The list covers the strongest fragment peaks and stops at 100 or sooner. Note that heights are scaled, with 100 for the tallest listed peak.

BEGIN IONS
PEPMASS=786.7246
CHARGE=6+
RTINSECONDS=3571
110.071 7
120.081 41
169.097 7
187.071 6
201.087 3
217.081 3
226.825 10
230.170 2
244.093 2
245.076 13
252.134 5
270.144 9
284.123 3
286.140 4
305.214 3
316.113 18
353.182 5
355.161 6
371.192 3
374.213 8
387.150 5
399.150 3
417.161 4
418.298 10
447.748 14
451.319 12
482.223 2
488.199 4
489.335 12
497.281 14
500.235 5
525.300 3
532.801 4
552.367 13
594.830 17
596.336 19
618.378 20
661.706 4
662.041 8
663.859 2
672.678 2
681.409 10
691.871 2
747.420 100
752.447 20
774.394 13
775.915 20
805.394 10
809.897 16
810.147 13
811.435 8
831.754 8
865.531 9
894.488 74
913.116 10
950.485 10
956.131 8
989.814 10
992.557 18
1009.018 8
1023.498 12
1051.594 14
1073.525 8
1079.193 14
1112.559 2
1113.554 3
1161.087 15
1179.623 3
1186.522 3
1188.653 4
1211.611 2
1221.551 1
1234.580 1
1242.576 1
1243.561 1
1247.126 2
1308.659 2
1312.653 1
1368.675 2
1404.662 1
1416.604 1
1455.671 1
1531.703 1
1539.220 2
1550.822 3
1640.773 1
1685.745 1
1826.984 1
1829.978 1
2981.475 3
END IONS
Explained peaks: {"y1 +K[TMTpro]": 451.319, "y2 +T": 552.367, "y3 +E": 681.409, "y4 +A": 752.447, "y5 +I": 865.531, "y7 +GE": 1051.594, "y8 +H": 1188.653, "y8^2": 594.830, "y10^2 +GH": 691.871, "y12 +PA": 1550.822, "y12^2": 775.915, "y13^2 +A": 811.435, "y17^3": 672.678, "y19^2 +AH": 1112.559, "y20^2 +P": 1161.087, "y20^3": 774.394, "y21^2 +T": 1211.611, "y22^2 +A": 1247.126, "y22^3": 831.754, "y24^2 +NE": 1368.675, "y29^3": 1079.193, "b1 +[TMTpro]-L": 418.298, "b2 +A": 489.335, "b3 +E": 618.378, "b4 +E": 747.420, "b5 +F": 894.488, "b8 +VAD": 1179.623, "b9 +E": 1308.659, "b27-17^2": 1539.220, "int. PA": 169.097, "int. AD": 187.071, "int. AE": 201.087, "int. DE-28": 217.081, "int. EN": 244.093, "int. DE": 245.076, "int. ATP-18": 252.134, "int. ATP": 270.144, "int. VAD": 286.140, "int. ADE": 316.113, "int. TPAT": 371.192, "int. ADEA": 387.150, "int. DEAT": 417.161, "int. PATTE": 500.235, "immonium H": 110.071, "immonium F": 120.081, "whole tag": 305.214}
Best hit: [TMTpro]-LAEEFVADEATPATTENEATPAHGEHAAPAGHHGEIAETK[TMTpro], 0.99
PTMs: a TMTpro tag on the N-terminus and a TMTpro tag on K40 | Calculated mass: 4714.3033 Da | Mass error: +0.1 ppm | Organism: Bdellovibrio bacteriovorus

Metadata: The sample material stems from Bdellovibrio bacteriovorus HD100. Experimental condition: strain: HD100 and K-12 MG1655; material: cell pellet; genotype: wild type; medium: Ca/HEPES buffer. Proteolysis: trypsin. Spectrometer: Orbitrap Fusion Lumos.